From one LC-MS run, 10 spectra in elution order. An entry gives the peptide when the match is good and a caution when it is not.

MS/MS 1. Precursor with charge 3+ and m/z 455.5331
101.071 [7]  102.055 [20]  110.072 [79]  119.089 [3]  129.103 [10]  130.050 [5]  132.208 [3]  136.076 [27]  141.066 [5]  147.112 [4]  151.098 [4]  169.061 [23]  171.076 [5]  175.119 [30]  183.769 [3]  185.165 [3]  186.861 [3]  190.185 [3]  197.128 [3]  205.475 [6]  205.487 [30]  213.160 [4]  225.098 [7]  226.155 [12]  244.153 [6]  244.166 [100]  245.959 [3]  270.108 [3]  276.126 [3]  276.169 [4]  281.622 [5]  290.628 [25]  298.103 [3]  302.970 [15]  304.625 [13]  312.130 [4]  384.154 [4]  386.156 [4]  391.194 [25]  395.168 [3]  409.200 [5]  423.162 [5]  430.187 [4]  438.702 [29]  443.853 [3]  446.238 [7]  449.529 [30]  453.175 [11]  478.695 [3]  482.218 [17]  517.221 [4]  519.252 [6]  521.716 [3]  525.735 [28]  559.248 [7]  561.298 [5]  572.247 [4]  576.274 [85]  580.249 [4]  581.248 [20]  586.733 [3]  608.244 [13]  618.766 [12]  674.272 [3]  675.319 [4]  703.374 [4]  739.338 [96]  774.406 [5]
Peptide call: QGQ[Deamidated]SSHYGQTDR [more likely than not, 80%]; alternatively Q[Deamidated]GQSSHYGQTDR [less likely, 20%]
Species: Homo sapiens
Peak identities (best match):
101.071	a(1)
110.072	immonium H
136.076	immonium Y
169.061	b(2)-NH3
175.119	y(1)
225.098	int(SH)
298.103	b(3)-NH3
304.625	b(6)-H2O 2+
312.130	int(SSH)
384.154	b(4)-H2O
386.156	b(7)-H2O 2+
391.194	y(3)
430.187	y(7)-NH3 2+
438.702	y(7) 2+
449.529	parent-H2O 3+
478.695	b(9)-H2O 2+
482.218	y(8) 2+
517.221	y(9)-NH3 2+
519.252	y(4)
525.735	y(9) 2+
559.248	y(5)-NH3
576.274	y(5)
581.248	y(10)-H2O 2+
586.733	b(11)-H2O 2+
608.244	b(6)-H2O
618.766	y(11) 2+
739.338	y(6)

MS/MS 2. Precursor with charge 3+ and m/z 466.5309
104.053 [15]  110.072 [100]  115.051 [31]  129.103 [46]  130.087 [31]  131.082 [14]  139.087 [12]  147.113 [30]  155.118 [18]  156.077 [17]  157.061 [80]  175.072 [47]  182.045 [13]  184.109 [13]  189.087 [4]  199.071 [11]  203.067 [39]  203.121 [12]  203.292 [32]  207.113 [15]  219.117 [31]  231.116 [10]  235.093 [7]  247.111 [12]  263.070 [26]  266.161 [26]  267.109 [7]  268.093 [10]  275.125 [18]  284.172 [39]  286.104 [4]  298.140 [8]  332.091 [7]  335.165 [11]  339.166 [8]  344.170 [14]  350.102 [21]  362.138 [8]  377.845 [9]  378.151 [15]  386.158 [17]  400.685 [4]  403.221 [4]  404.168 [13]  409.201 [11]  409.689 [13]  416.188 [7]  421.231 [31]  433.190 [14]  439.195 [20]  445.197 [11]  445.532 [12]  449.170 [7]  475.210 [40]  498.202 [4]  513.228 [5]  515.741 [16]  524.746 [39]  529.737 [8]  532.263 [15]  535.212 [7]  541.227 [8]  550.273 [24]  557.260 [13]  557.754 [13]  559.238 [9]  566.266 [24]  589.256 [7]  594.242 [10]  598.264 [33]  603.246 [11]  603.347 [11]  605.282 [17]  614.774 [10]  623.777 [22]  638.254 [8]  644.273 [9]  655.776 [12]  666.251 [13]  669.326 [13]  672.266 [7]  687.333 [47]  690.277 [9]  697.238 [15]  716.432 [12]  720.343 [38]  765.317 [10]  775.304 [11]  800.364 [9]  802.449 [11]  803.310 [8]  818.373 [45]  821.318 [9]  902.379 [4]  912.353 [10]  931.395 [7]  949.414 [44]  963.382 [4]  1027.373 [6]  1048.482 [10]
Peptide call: SDM[Oxidation]VMMHEHHK [almost certain, 99%]
Intensity explained: 63%; Species: Homo sapiens
Peak identities:
104.053	immonium M
110.072	immonium H
129.103	y(1)-H2O
130.087	y(1)-NH3
147.113	y(1)
175.072	a(2)
203.067	b(2)
203.121	int(VM-CO)
219.117	int(M[Oxidation]V-CO)
231.116	int(VM)
247.111	int(M[Oxidation]V)
263.070	int(DM[Oxidation])
266.161	y(2)-H2O
267.109	int(HE)
275.125	int(HH)
284.172	y(2)
286.104	b(3)-CH4SO
332.091	b(3)-H2O
335.165	y(5)-H2O 2+
344.170	y(5) 2+
350.102	b(3)
362.138	int(DM[Oxidation]V)
378.151	int(M[Oxidation]VM)
386.158	int(HEH-H2O)
400.685	y(6)-H2O 2+
403.221	y(3)-H2O
404.168	int(HEH)
409.689	y(6) 2+
421.231	y(3)
445.197	parent-CH4SO 3+
445.532	parent-CH4SO 3+ 13C
449.170	b(4)
475.210	y(7) 2+
515.741	y(8)-H2O 2+
524.746	y(8) 2+
532.263	y(4)-H2O
535.212	int(MHEH)
541.227	int(HEHH)
550.273	y(4)
566.266	y(9)-CH4SO 2+
589.256	y(9)-H2O 2+
598.264	y(9) 2+
623.777	y(10)-CH4SO 2+
655.776	y(10) 2+
669.326	y(5)-H2O
687.333	y(5)
800.364	y(6)-H2O
818.373	y(6)
931.395	y(7)-H2O
949.414	y(7)
1048.482	y(8)

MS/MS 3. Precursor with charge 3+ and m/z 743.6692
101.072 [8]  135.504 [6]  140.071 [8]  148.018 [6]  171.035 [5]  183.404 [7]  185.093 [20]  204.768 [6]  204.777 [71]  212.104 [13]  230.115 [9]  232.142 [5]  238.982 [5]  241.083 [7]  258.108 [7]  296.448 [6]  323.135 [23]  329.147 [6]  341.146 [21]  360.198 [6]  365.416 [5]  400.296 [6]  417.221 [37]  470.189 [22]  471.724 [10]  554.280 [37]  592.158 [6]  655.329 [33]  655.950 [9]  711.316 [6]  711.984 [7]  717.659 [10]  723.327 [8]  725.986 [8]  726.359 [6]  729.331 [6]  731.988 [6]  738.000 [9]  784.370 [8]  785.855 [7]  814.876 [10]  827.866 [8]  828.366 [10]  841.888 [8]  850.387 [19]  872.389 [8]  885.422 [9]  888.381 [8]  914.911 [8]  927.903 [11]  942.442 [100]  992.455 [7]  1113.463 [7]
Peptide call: QTQEATNDQ[Deamidated]NRGTETHGQGR [about even, 45%]; alternatively QTQEATNDQN[Deamidated]RGTETHGQGR [less likely, 30%]; alternatively QTQEATN[Deamidated]DQNRGTETHGQGR [less likely, 20%]
Species: Homo sapiens
Peak identities (best match):
101.072	a(1)
212.104	b(2)-H2O
230.115	b(2)
232.142	y(2)
258.108	int(QE)
329.147	int(QEA)
341.146	b(3)-NH3
360.198	y(3)
417.221	y(4)
470.189	b(4)-NH3
471.724	y(9) 2+
554.280	y(5)
655.329	y(6)
723.327	b(13) 2+
738.000	parent-NH3 3+
784.370	y(7)
785.855	y(14) 2+
827.866	y(15)-NH3 2+
828.366	y(15)-NH3 2+ 13C
885.422	y(8)
888.381	b(8)
927.903	y(17)-NH3 2+
942.442	y(9)

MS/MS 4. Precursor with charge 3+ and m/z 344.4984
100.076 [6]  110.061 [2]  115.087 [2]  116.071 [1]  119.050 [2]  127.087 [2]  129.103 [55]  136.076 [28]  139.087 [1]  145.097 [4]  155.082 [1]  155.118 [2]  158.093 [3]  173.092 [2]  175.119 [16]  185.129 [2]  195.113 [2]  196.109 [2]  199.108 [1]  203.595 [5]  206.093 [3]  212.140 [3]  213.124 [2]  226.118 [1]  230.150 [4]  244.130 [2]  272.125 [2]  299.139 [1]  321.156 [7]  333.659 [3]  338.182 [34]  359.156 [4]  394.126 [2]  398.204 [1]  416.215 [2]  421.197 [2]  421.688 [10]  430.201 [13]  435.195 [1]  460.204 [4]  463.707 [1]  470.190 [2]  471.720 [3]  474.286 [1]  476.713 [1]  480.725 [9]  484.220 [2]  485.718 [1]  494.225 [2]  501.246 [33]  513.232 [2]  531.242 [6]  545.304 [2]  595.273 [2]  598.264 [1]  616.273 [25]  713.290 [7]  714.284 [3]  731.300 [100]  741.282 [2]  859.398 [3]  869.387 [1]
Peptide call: ATKDDYYR [almost certain, 99%]
Intensity explained: 74%; Species: Homo sapiens
Peak identities:
136.076	immonium Y
145.097	a(2)
155.082	b(2)-H2O
158.093	y(1)-NH3
173.092	b(2)
175.119	y(1)
212.140	int(TK-H2O)
230.150	int(TK)
244.130	int(KD)
321.156	y(2)-NH3
338.182	y(2)
359.156	int(KDD)
394.126	int(DDY)
398.204	b(4)-H2O
416.215	b(4)
421.197	y(6)-H2O 2+
421.688	y(6)-NH3 2+
430.201	y(6) 2+
460.204	int(TKDD)
471.720	y(7)-H2O 2+
480.725	y(7) 2+
484.220	y(3)-NH3
501.246	y(3)
513.232	b(5)-H2O
531.242	b(5)
598.264	y(4)-H2O
616.273	y(4)
713.290	y(5)-H2O
731.300	y(5)
859.398	y(6)

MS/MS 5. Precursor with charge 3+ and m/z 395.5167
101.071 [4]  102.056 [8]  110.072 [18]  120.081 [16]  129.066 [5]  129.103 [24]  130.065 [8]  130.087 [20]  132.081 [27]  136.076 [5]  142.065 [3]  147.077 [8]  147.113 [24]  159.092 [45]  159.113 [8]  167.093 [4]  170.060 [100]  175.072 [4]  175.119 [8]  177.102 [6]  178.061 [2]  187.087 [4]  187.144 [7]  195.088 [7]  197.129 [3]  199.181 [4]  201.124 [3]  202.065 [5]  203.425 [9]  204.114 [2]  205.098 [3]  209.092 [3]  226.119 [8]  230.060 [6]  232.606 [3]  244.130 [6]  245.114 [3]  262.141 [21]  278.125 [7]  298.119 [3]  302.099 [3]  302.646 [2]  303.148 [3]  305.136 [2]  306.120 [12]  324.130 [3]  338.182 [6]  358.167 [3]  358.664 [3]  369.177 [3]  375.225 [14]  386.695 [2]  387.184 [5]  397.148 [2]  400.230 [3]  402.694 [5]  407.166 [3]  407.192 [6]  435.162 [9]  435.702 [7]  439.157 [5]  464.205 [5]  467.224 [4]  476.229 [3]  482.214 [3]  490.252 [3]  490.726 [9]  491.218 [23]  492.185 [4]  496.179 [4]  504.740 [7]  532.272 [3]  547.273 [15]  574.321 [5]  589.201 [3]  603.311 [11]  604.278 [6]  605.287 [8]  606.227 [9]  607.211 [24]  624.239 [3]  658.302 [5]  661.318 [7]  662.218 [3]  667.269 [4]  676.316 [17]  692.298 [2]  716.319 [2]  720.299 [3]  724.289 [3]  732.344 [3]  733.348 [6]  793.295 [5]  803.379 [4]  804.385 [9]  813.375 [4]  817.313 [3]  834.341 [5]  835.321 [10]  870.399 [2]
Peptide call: WQGHEGDIDK [almost certain, 99%]
Intensity explained: 39%; Species: Homo sapiens
Peak identities:
101.071	immonium Q
102.056	immonium E
110.072	immonium H
129.103	y(1)-H2O
130.087	y(1)-NH3
147.113	y(1)
159.092	immonium W
244.130	y(2)-H2O
245.114	y(2)-NH3
262.141	y(2)
298.119	b(2)-NH3
302.099	int(EGD)
306.120	int(GHE-H2O)
324.130	int(GHE)
375.225	y(3)
397.148	b(7)-NH3 2+
407.192	y(7) 2+
435.702	y(8) 2+
439.157	int(HEGD)
490.252	y(4)
490.726	y(9)-H2O 2+
491.218	b(4)-H2O
547.273	y(5)
658.302	y(6)-H2O
676.316	y(6)
793.295	b(7)-NH3
813.375	y(7)
870.399	y(8)

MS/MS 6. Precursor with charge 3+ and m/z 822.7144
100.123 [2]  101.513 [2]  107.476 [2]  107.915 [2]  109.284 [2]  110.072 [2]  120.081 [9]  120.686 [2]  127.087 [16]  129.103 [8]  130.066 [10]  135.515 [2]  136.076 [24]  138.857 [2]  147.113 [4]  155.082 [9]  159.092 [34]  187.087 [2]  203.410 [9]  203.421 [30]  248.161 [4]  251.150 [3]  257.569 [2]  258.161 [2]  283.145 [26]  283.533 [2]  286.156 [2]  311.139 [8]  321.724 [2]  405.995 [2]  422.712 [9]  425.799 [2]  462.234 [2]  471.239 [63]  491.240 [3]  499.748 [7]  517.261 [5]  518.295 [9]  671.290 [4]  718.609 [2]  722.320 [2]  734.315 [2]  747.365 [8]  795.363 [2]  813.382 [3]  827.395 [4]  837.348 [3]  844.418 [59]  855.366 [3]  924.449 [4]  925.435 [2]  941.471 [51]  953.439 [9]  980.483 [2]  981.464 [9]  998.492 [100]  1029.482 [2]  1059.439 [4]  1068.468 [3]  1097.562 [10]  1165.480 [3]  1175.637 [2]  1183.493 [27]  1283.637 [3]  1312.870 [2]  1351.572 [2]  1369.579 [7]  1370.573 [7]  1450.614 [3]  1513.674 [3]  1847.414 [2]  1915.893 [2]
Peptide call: YFENGKDVN[Deamidated]DWVGPPNDNGVTK [more likely than not, 75%]; alternatively YFEN[Deamidated]GKDVNDWVGPPNDNGVTK [less likely, 25%]
Peak identities (best match):
120.081	immonium F
127.087	int(GP-CO)
129.103	y(1)-H2O
136.076	immonium Y
147.113	y(1)
155.082	int(GP)
159.092	immonium W
248.161	y(2)
258.161	int(WV-CO)
283.145	a(2)
286.156	int(WV)
311.139	b(2)
422.712	y(8) 2+
462.234	y(9)-H2O 2+
471.239	y(9) 2+
491.240	y(10)-NH3 2+
499.748	y(10) 2+
518.295	y(5)
722.320	b(6)-NH3
747.365	y(7)
827.395	y(8)-NH3
837.348	b(7)-NH3
844.418	y(8)
924.449	y(9)-NH3
941.471	y(9)
953.439	b(8)
980.483	y(10)-H2O
981.464	y(10)-NH3
998.492	y(10)
1068.468	b(9)
1097.562	y(11)
1165.480	b(10)-H2O
1183.493	b(10)
1283.637	y(12)
1351.572	b(11)-H2O
1369.579	b(11)
1370.573	b(11) 13C

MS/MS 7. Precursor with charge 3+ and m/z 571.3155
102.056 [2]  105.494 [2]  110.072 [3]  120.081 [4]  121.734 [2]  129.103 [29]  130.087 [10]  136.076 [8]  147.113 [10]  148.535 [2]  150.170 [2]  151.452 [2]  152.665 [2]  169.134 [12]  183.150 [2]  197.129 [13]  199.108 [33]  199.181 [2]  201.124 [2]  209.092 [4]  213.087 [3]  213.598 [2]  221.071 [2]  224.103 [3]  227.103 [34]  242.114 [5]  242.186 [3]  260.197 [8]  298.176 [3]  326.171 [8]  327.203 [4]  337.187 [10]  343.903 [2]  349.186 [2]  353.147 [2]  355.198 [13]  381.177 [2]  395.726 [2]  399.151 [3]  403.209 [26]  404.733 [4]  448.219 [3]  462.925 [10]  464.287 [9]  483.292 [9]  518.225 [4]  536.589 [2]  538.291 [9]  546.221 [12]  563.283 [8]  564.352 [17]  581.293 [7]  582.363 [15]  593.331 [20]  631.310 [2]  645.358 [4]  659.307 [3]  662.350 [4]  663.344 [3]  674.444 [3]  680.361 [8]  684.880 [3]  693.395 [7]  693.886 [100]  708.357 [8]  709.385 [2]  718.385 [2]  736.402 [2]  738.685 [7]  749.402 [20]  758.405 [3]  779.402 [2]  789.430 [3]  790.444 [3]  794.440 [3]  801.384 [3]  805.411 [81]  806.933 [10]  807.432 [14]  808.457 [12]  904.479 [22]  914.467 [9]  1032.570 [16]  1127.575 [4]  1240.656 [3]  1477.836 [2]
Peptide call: VPEPGSIKVPDQ[Deamidated]GFIK [almost certain, 99%]
Intensity explained: 82%; Species: Homo sapiens
Peak identities:
102.056	immonium E
120.081	immonium F
129.103	y(1)-H2O
130.087	y(1)-NH3
147.113	y(1)
169.134	a(2)
197.129	b(2)
199.108	int(PE-CO)
201.124	int(SI)
209.092	int(PE-H2O)
213.087	int(PD)
224.103	int(PGS-H2O)
227.103	int(PE)
242.114	int(PGS)
242.186	y(2)-H2O
260.197	y(2)
298.176	a(3)
326.171	b(3)
355.198	int(PGSI)
381.177	int(PEPG)
395.726	b(8)-H2O 2+
399.151	int(PDQ[Deamidated]G)
403.209	y(7) 2+
404.733	b(8) 2+
462.925	y(13) 3+
464.287	y(4)
483.292	int(PGSIK)
538.291	y(15) 3+
546.221	int(PDQ[Deamidated]GF)
581.293	int(PEPGSI)
582.363	int(PGSIKV)
593.331	y(5)
645.358	y(12) 2+
659.307	int(PDQ[Deamidated]GFI)
662.350	b(7)-H2O
680.361	b(7)
684.880	y(13)-H2O 2+
693.886	y(13) 2+
708.357	y(6)
749.402	y(14)-H2O 2+
758.405	y(14) 2+
790.444	b(8)-H2O
805.411	y(7)
806.933	y(15) 2+
807.432	y(15) 2+ 13C
808.457	b(8)
904.479	y(8)
1032.570	y(9)

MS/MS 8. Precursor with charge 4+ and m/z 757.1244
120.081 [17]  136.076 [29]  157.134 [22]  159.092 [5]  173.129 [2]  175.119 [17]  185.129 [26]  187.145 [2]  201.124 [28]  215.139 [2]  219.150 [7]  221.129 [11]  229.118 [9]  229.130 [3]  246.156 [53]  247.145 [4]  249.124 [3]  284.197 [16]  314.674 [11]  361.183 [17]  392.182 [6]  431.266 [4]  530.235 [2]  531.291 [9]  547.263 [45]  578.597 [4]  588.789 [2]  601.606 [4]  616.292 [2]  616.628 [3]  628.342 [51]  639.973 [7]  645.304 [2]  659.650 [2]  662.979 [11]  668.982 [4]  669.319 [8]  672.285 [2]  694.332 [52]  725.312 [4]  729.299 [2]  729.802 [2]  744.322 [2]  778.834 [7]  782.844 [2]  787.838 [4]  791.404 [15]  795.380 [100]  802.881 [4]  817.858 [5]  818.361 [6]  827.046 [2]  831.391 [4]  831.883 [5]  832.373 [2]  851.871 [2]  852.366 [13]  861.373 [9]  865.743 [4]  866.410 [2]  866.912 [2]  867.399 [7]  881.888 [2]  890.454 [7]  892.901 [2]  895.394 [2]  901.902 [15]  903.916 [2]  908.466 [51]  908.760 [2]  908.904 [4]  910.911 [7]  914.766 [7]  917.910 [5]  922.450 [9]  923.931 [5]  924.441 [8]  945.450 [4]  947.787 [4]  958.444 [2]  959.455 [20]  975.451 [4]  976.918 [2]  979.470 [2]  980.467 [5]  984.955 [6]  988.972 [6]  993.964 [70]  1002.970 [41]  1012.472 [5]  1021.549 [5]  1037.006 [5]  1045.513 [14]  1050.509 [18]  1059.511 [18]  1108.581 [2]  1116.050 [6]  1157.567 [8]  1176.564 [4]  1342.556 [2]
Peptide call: ALVFVDN[Deamidated]HDNQRGHGAGGASILTFWDAR [more likely than not, 75%]; alternatively ALVFVDNHDN[Deamidated]QRGHGAGGASILTFWDAR [less likely, 10%]; alternatively ALVFVDNHDNQ[Deamidated]RGHGAGGASILTFWDAR [less likely, 10%]
Peak identities (best match):
120.081	immonium F
157.134	a(2)
159.092	immonium W
173.129	int(SI-CO)
175.119	y(1)
185.129	b(2)
187.145	int(LT-CO)
201.124	int(SI)
215.139	int(LT)
219.150	int(VF-CO)
221.129	int(TF-CO)
229.130	y(2)-NH3
246.156	y(2)
247.145	int(VF)
249.124	int(TF)
284.197	b(3)
361.183	y(3)
431.266	b(4)
530.235	y(4)-NH3
547.263	y(4)
616.292	b(18) 3+
616.628	b(18) 3+ 13C
639.973	b(19) 3+
668.982	b(20) 3+
669.319	b(20) 3+ 13C
694.332	y(5)
795.380	y(6)
802.881	b(14) 2+
831.391	b(15) 2+
865.743	y(24) 3+
866.912	b(16) 2+
890.454	y(7)-H2O
908.466	y(7)
914.766	y(25) 3+
923.931	b(18) 2+
924.441	b(18) 2+ 13C
947.787	y(26) 3+
959.455	b(19) 2+
993.964	b(20)-H2O 2+
1002.970	b(20) 2+
1012.472	b(9)
1021.549	y(8)
1050.509	b(21)-H2O 2+
1059.511	b(21) 2+
1108.581	y(9)
1116.050	b(22) 2+
1157.567	b(23)-H2O 2+

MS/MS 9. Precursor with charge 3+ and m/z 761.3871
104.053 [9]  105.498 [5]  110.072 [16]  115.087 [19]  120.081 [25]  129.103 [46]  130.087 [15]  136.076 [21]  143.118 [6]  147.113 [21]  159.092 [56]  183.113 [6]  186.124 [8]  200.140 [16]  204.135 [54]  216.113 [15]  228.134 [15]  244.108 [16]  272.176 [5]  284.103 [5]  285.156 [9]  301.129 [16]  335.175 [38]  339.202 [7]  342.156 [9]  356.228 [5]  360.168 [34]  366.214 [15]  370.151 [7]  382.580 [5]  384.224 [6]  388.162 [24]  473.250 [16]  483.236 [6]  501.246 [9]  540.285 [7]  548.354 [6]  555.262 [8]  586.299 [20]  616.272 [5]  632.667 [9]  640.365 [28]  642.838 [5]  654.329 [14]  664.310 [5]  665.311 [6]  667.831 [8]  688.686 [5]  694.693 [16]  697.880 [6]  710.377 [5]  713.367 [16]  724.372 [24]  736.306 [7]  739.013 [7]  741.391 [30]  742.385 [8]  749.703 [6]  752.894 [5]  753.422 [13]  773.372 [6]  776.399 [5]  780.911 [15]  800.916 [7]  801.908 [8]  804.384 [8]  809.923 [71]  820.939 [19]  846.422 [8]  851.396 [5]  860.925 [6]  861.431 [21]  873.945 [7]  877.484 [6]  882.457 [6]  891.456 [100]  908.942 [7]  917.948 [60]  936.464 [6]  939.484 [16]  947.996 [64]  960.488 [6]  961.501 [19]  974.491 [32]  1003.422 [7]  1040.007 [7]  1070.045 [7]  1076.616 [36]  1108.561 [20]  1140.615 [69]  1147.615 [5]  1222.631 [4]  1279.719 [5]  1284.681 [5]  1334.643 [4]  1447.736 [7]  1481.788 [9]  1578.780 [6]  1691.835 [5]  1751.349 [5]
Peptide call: GSGWLYHSDAIRTYLNLMGK [almost certain, 99%]
Intensity explained: 60%; Species: Homo sapiens
Peak identities:
104.053	immonium M
110.072	immonium H
129.103	y(1)-H2O
130.087	y(1)-NH3
136.076	immonium Y
147.113	y(1)
159.092	immonium W
186.124	y(2)-H2O
200.140	int(LN-CO)
204.135	y(2)
216.113	int(GW-CO)
228.134	int(LN)
244.108	int(GW)
301.129	int(YH)
335.175	y(3)
360.168	a(4)
370.151	b(4)-H2O
388.162	b(4)
473.250	a(5)
483.236	b(5)-H2O
501.246	b(5)
640.365	y(11) 2+
664.310	b(6)
697.880	y(12) 2+
713.367	y(18) 3+
741.391	y(13) 2+
800.916	y(14)-H2O 2+
804.384	b(14) 2+
809.923	y(14) 2+
860.925	b(15) 2+
882.457	y(15)-H2O 2+
891.456	y(15) 2+
908.942	b(16)-H2O 2+
917.948	b(16) 2+
947.996	y(16) 2+
974.491	b(17) 2+
1003.422	b(9)
1040.007	b(18) 2+
1279.719	y(11)
1481.788	y(13)

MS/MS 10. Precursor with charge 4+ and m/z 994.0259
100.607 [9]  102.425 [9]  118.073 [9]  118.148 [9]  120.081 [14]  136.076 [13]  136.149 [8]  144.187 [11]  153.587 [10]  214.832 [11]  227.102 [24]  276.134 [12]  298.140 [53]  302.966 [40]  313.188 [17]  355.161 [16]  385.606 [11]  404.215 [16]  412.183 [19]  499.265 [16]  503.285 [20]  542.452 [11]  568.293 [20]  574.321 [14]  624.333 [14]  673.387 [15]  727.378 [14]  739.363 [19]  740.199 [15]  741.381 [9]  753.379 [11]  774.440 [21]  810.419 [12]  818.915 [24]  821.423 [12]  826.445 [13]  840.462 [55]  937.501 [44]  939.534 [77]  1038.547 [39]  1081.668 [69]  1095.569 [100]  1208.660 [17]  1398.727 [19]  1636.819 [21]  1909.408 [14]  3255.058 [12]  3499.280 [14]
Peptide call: IAQWLEVVPEQGIVDLSFQLAPEAMLGTYTVAVAEGK [highly likely, 90%]
Intensity explained: 63%; Species: Homo sapiens
Peak identities:
120.081	immonium F
136.076	immonium Y
227.102	int(PE)
276.134	int(FQ)
298.140	int(APE)
313.188	b(3)
355.161	int(PEQ)
404.215	y(4)
412.183	int(PEQG)
499.265	b(4)
503.285	y(5)
574.321	y(6)
624.333	int(PEQGIV)
673.387	y(7)
774.440	y(8)
818.915	y(16) 2+
840.462	b(7)
937.501	y(9)
939.534	b(8)
1038.547	y(10)
1095.569	y(11)
1208.660	y(12)
1636.819	y(16)

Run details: Sample origin: Homo sapiens. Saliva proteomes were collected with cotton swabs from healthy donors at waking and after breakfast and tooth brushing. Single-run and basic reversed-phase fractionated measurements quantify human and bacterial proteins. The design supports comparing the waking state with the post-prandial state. Conditions of this sample: material: saliva; clinical group: healthy. The digest was prepared with trypsin. Fragmentation was done with HCD.